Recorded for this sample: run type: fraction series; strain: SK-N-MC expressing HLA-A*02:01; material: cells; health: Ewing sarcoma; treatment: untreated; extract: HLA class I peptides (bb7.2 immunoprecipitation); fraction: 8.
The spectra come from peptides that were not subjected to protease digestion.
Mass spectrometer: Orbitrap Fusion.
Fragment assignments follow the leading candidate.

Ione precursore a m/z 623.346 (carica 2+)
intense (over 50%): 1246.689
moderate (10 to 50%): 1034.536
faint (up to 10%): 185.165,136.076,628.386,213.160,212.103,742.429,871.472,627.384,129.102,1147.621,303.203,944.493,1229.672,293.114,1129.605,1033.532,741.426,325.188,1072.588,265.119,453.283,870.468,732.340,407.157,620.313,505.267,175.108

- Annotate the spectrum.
  a2: 185.165
immonium Y: 136.076
b2: 213.160
y6: 627.384
y3: 303.203
y9: 1033.532
y7: 741.426
y8: 870.468
b4: 505.267
y2: 175.108

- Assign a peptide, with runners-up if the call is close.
  VLYENPNLKGV
Estimated probability: 99%

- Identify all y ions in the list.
  y2, y3, y6, y7, y8 and y9.

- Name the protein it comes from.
  Cytoplasmic dynein 1 heavy chain 1 (DYNC1H1, Q14204), residues 3839 to 3849.